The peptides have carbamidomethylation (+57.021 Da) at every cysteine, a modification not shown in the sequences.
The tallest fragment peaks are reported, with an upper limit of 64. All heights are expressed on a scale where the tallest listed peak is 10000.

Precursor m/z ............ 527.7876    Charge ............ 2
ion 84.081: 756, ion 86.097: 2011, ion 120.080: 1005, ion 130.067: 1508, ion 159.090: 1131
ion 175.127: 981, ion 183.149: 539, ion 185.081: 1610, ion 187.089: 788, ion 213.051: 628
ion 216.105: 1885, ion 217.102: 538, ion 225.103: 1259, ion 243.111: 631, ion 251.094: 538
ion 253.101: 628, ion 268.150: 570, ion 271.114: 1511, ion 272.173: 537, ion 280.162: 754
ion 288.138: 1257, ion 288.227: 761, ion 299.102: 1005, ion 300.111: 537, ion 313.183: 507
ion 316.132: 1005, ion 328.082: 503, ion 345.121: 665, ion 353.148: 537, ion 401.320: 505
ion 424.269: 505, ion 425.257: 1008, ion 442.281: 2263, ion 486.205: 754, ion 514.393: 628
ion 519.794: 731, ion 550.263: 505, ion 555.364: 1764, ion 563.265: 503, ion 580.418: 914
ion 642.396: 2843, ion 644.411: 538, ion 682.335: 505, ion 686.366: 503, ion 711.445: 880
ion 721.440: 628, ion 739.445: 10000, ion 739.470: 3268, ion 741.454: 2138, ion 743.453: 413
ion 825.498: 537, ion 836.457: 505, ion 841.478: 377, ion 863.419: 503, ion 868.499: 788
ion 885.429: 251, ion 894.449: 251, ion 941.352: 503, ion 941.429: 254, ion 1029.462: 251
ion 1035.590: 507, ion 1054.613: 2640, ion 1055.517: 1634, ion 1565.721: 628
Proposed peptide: WEPSIPLGR
Reliability: 0.50
Other possibilities: WEPSLPLGR (0.50)
The sequence fits with Ile and with Leu.
Observed mass: 1053.561 Da
Identified fragments, assuming the first: y4 442.281, y5 555.364, y6 642.396, y7 739.445, y8 868.499, b2 316.132, y4-H2O 424.269, y4-NH3 425.257, y6-NH3²⁺ 313.183, y7-H2O 721.440, a2 288.138, Imm-L/I 86.097, Imm-W 159.090

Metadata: Organism: Schistosoma haematobium. enzyme=trypsin. Acquired on TripleTOF 5600.